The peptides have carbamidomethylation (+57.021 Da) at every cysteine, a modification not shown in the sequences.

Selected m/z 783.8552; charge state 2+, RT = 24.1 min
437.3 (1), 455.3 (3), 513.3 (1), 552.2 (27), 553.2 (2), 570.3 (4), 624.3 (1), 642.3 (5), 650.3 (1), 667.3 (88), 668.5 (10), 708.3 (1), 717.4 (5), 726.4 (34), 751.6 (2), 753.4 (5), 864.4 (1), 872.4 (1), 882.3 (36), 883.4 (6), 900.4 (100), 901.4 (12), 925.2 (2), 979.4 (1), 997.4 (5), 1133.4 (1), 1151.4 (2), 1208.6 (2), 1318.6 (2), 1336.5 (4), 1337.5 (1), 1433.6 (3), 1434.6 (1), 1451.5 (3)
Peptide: ERLNEEEPPGGQDP
Match confidence: 0.99
Modified residues: none
Molecular formula: C64H99N19O27
Precursor mass error: +0.0 ppm
Share of listed intensity explained: 89%
Backbone bonds with an ion: 6 of 13
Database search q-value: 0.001
Protein's organism: Homo sapiens
Observed mass: 1565.696 Da
Specificity: one end was not made by the enzyme
Stretches of unproven order: E1-E5, P9-G11
Peak labels: 570.3 (y6+); 667.3 (y7+); 642.3 (b5+); 900.4 (b7+); 997.4 (b8+); 1208.6 (b11+); 1336.5 (b12+); 1451.5 (b13+); 726.4 (b13++); 455.3 (y5-H2O+); 552.2 (y6-H2O+); 753.4 (b6-H2O+); 882.3 (b7-H2O+); 979.4 (b8-H2O+); 1318.6 (b12-H2O+); 1433.6 (b13-H2O+); 901.4 (b7+ isotope); 1337.5 (b12+ isotope)

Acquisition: The sample under study is from Homo sapiens. The study asks how the ER-embedded ubiquitin ligase RNF26 and vimentin filaments anchor the perinuclear ER and endosomes. Proteins pulled down with the GST-tagged RNF26 cytoplasmic tail were separated by SDS-PAGE. Selected silver-stained bands, and the same gel regions in the GST control lane, were cut out and identified by LC-MS. Conditions of this sample: material: gel band from GST pull-down; extract: in-gel tryptic digest of silver-stained SDS-PAGE band. Enzymatic digestion was performed using trypsin. Tandem mass spectra were obtained on LTQ FT Ultra by means of CID fragmentation. Expect fragment mass errors of up to 0.5 m/z.